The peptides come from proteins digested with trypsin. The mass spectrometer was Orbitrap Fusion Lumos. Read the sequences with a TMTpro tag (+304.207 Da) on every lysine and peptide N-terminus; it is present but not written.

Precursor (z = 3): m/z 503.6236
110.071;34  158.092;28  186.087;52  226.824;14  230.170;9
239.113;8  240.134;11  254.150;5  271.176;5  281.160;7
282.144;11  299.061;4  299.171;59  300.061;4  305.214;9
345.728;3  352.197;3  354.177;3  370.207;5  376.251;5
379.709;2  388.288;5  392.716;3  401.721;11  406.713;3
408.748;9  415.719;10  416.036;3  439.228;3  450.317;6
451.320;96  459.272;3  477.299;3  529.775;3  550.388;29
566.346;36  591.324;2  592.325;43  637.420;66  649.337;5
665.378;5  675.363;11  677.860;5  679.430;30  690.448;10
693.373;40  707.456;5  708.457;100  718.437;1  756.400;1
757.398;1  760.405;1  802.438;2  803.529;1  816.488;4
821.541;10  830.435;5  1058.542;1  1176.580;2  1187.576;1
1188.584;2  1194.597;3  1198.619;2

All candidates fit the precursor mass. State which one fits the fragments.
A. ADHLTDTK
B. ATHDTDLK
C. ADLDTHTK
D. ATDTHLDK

D fits best.

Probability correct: 99%
Annotation:
- 110.071: imm. H
- 305.214: tag ion
- 352.197: int(THL)
- 376.251: b1
- 406.713: b5-H2O^2+
- 408.748: y4^2+
- 415.719: b5^2+
- 451.320: y1
- 459.272: y5^2+
- 477.299: b2
- 529.775: b7^2+
- 566.346: y2
- 592.325: b3
- 665.378: a4
- 675.363: b4-H2O
- 679.430: y3
- 693.373: b4
- 802.438: a5
- 816.488: y4
- 830.435: b5
- 1058.542: b7